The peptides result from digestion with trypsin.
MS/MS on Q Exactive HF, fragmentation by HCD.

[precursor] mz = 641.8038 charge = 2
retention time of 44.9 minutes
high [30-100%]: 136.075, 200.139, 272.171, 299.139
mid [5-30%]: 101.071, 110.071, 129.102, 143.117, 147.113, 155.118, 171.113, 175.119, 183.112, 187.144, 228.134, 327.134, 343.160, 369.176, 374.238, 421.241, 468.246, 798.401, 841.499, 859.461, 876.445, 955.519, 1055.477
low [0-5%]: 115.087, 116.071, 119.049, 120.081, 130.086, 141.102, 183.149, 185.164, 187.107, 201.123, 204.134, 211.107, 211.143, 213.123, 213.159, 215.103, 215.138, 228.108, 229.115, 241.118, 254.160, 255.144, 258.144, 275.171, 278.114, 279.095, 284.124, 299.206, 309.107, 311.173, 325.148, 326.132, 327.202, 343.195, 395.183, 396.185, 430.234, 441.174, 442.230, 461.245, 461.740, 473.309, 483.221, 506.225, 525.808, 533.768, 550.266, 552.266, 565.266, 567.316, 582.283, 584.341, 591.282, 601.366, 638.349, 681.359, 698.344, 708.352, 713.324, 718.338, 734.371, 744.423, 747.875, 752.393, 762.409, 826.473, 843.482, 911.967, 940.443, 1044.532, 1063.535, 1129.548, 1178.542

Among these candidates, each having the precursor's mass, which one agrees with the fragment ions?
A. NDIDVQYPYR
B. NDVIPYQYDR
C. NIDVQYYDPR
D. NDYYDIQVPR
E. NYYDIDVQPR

C; NIDVQYYDPR.

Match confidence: probable
Fragment ions: y1 (175.119), y2 (272.171), y4 (550.266), y5 (713.324), y7 (940.443), y8 (1055.477), b2 (228.134), b3 (343.160), b4 (442.230), y2-18 (254.160), y2-17 (255.144), b2-17 (211.107), b3-18 (325.148), b3-17 (326.132), a2 (200.139), int DV-28 (187.107), int DV (215.103), int YD (279.095), int YY-28 (299.139), int YY (327.134), int DVQY (506.225), imm. Q (101.071), imm. Y (136.075)